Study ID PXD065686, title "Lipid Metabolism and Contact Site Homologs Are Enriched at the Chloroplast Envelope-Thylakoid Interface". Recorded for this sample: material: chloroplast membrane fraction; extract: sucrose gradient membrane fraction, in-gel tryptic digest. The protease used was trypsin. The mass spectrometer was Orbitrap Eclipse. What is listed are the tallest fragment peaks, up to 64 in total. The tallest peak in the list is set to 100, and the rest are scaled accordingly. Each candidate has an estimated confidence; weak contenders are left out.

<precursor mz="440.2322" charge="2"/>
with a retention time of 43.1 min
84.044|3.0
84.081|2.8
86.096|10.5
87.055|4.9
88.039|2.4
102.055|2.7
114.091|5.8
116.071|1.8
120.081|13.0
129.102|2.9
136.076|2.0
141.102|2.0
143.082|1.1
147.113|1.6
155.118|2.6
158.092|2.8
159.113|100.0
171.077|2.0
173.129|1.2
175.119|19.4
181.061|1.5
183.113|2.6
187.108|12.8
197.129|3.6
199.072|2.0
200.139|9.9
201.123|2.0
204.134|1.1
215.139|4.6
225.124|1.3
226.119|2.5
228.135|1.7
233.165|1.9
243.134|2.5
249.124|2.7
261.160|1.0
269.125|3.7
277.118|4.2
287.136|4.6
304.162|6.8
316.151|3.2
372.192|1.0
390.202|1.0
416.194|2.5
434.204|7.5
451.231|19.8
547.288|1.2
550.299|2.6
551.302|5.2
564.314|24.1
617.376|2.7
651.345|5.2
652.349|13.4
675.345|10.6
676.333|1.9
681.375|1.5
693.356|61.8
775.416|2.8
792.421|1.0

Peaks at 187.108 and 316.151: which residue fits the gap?
Delta = 129.043; match: glutamate (E) (residue mass 129.043).

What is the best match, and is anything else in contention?
SVELFER
Conf.: 99%
Could also be: -

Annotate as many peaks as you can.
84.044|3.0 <imm E-18>
84.081|2.8 <?>
86.096|10.5 <imm L/I>
87.055|4.9 <?>
88.039|2.4 <?>
102.055|2.7 <imm E>
114.091|5.8 <?>
116.071|1.8 <?>
120.081|13.0 <imm F>
129.102|2.9 <?>
136.076|2.0 <?>
141.102|2.0 <?>
143.082|1.1 <?>
147.113|1.6 <?>
155.118|2.6 <?>
158.092|2.8 <y1-17>
159.113|100.0 <a2>
171.077|2.0 <?>
173.129|1.2 <?>
175.119|19.4 <y1>
181.061|1.5 <?>
183.113|2.6 <?>
187.108|12.8 <b2>
197.129|3.6 <?>
199.072|2.0 <?>
200.139|9.9 <?>
201.123|2.0 <?>
204.134|1.1 <?>
215.139|4.6 <internal EL-28>
225.124|1.3 <internal EL-18>
226.119|2.5 <?>
228.135|1.7 <?>
233.165|1.9 <internal LF-28>
243.134|2.5 <internal EL>
249.124|2.7 <internal FE-28>
261.160|1.0 <internal LF>
269.125|3.7 <?>
277.118|4.2 <internal FE>
287.136|4.6 <y2-17>
304.162|6.8 <y2>
316.151|3.2 <b3>
372.192|1.0 <internal ELF-18>
390.202|1.0 <internal ELF>
416.194|2.5 <?>
434.204|7.5 <y3-17>
451.231|19.8 <y3>
547.288|1.2 <y4-17>
550.299|2.6 <?>
551.302|5.2 <?>
564.314|24.1 <y4>
617.376|2.7 <?>
651.345|5.2 <?>
652.349|13.4 <?>
675.345|10.6 <y5-18>
676.333|1.9 <y5-17>
681.375|1.5 <?>
693.356|61.8 <y5>
775.416|2.8 <?>
792.421|1.0 <y6>